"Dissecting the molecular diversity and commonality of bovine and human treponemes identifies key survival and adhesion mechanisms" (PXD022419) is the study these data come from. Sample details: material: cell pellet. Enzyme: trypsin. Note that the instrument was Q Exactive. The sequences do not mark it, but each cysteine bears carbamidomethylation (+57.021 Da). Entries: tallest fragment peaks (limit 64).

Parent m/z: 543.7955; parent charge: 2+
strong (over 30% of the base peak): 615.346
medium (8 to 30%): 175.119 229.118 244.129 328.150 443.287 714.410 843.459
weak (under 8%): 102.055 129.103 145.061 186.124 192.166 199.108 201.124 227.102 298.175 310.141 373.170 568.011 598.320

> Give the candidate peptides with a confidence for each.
{"SGVEVPETLR": "99%"}

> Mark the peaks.
mz,ion
175.119,y1
615.346,y5
714.410,y6
843.459,y7
145.061,b2
244.129,b3
373.170,b4
598.320,y5-NH3
199.108,int(PE-CO)
201.124,int(VE-CO)
227.102,int(PE)
229.118,int(VE)
310.141,int(PET-H2O)
328.150,int(PET)
102.055,Imm-E

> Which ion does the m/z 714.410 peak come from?
You are looking at y6 at m/z 714.410, which corresponds to the last 6 residues (VPETLR), charge 1+.

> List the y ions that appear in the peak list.
y1, y5, y6 and y7.